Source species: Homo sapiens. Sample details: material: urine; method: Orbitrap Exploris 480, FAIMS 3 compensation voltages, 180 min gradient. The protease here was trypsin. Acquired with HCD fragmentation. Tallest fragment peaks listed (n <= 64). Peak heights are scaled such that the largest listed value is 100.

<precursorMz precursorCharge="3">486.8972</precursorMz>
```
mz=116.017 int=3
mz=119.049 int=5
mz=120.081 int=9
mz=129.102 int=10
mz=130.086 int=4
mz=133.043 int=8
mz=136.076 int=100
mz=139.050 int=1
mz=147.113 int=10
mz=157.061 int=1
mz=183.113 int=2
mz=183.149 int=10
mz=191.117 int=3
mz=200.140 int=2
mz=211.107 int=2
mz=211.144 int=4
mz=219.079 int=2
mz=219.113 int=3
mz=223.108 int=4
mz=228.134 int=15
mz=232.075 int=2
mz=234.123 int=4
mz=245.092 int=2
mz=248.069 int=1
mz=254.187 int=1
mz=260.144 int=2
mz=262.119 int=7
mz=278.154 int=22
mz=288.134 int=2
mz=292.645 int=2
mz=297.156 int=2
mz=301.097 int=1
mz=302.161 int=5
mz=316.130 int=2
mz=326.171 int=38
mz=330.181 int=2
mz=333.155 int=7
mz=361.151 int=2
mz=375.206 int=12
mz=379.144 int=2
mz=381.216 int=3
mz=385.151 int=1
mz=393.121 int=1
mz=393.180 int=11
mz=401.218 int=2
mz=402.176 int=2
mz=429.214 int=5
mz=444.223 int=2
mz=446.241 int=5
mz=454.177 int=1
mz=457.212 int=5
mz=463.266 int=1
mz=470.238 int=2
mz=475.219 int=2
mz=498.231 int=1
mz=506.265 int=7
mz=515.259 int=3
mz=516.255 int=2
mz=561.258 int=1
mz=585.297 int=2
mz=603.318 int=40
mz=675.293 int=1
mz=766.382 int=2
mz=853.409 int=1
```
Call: INFAC[Carbamidomethyl]SYPLDMK
Confidence: 99%
Modifications: carbamidomethylation on C5; Chemical formula: C65H99N15O19S2; Mass error: +1.0 ppm; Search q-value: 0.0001; Protein match: Uromodulin (UMOD, P07911); Organism: Homo sapiens; Order taken from the database: I1-N2
Assigned peaks: 147.113 = y1; 278.154 = y2; 393.180 = y3; 506.265 = y4; 603.318 = y5; 302.161 = y5++; 766.382 = y6; 853.409 = y7; 228.134 = b2; 375.206 = b3; 446.241 = b4; 129.102 = y1-H2O; 130.086 = y1-NH3; 260.144 = y2-H2O; 211.107 = b2-NH3; 429.214 = b4-NH3; 675.293 = b6-H2O; 200.140 = a2; 183.149 = int. PL-CO; 191.117 = int. FA-CO; 211.144 = int. PL; 219.113 = int. FA; 232.075 = int. AC[Carbamidomethyl]; 234.123 = int. NF-CO; 248.069 = int. C[Carbamidomethyl]S; 262.119 = int. NF; 326.171 = int. PLD; 333.155 = int. NFA; 379.144 = int. FAC[Carbamidomethyl]; 457.212 = int. PLDM; 120.081 = imm. F; 133.043 = imm. C(cam); 136.076 = imm. Y